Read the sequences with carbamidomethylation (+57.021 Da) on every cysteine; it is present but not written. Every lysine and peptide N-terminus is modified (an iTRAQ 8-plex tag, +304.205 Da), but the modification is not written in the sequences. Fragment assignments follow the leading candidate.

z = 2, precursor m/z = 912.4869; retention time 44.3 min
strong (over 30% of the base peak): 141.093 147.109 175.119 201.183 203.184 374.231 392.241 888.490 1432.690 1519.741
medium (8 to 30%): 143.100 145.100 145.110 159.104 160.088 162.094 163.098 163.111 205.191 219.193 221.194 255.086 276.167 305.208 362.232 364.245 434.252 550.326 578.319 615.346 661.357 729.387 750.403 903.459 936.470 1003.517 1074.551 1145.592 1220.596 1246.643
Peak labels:
392.241,b_1
888.490,y_8
175.119,y_1
1432.690,y_13
1246.643,y_12
1145.592,y_11
1074.551,y_10
550.326,a_2
364.245,a_1
936.470,b_6
661.357,b_3-H2O
1003.517,y_9
578.319,b_2
750.403,b_4
903.459,precursor-H2O²⁺
Likeliest peptide: SWTAADTAAQITQR
Reliability: 0.90
PTMs: only the fixed ones | Chemical formula: C71[13C]7H126N23[15N]O26 | Precursor error: +6.1 ppm | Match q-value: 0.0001 | Observed mass: 1822.959 Da | Order not fixed by the main ion series: T7-Q13

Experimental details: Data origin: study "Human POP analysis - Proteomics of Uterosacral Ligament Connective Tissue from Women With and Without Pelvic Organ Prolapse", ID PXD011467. organism=Homo sapiens. Recorded for this sample: material: uterosacral ligament connective tissue. The proteins underwent trypsin digestion. Which instrument? Q Exactive.